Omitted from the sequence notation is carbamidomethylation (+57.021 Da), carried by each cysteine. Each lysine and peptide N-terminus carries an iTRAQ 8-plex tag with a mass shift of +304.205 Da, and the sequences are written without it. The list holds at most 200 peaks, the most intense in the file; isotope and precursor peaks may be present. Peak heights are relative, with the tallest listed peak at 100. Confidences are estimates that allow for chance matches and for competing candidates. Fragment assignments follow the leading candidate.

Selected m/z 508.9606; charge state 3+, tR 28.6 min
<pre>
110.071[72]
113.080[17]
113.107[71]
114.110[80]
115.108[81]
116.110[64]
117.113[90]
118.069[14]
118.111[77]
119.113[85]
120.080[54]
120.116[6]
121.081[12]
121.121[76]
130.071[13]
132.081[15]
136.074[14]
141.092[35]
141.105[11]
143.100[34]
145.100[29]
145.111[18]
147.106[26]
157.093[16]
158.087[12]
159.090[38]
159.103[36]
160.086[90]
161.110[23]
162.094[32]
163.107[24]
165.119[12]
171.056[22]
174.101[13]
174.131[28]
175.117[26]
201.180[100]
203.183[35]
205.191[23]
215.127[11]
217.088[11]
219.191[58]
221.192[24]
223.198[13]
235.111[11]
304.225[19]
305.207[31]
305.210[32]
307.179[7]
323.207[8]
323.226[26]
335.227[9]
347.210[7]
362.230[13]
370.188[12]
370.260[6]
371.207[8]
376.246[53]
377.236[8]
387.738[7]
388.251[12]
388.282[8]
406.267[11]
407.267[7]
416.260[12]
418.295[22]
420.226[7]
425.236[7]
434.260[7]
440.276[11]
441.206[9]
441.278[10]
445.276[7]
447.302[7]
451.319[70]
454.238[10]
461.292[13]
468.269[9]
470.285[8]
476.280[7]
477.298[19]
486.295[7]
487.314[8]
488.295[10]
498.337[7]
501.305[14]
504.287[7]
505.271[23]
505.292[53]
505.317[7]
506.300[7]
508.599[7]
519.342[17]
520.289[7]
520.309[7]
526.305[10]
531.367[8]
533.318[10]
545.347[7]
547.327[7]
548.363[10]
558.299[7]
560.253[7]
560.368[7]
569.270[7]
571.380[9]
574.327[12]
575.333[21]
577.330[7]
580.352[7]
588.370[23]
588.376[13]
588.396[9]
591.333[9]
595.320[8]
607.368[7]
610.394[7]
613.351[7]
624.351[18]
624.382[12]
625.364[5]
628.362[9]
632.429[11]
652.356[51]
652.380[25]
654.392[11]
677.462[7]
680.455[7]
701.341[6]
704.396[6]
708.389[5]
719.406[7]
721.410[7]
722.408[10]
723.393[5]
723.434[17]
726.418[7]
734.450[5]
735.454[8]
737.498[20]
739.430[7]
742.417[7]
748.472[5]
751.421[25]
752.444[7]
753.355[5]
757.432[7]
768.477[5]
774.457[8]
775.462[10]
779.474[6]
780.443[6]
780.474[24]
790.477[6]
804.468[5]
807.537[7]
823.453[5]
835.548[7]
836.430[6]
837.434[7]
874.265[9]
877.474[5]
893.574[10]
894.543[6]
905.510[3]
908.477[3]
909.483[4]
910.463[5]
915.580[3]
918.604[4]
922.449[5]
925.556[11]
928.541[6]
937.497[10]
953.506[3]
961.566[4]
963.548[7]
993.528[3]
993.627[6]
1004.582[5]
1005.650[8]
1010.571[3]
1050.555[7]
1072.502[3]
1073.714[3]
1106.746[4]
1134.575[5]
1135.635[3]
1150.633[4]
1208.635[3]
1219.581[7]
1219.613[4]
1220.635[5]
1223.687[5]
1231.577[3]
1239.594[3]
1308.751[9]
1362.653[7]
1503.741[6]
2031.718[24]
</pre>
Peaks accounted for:
451.319,y1
588.376,y2
774.457,y3
387.738,y3^2+
575.333,y6^2+
376.246,b1
505.292,b2
652.356,b3
751.421,b4
937.497,b5
757.432,y3-NH3
477.298,a2
723.434,a4
110.071,Imm-H
159.090,Imm-W
305.210,cleaved tag
113.107,reporter ion
114.110,reporter ion
115.108,reporter ion
116.110,reporter ion
117.113,reporter ion
118.111,reporter ion
119.113,reporter ion
120.116,reporter ion
121.121,reporter ion
506.300,b2 isotope
Leading candidate: AEFVWHK 0.99
Error: -7.2 ppm
Bonds covered: 6 of 6
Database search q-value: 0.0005
Neutral mass: 1523.860 Da

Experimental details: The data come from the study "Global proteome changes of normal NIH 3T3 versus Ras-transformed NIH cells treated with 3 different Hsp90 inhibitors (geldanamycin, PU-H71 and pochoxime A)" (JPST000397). Sample organism: Mus musculus. Sample conditions: material: cultured fibroblast cells; time: 24 h treatment; medium: DMEM with 10% fetal bovine serum; mixed in run: normal NIH-3T3 and Ras-transformed NIH-3T3 cells treated with vehicle (DMSO), geldanamycin, PU-H71 or pochoxime A. Peptides were generated by digestion with trypsin. Measurements were performed with TripleTOF 5600 as the instrument.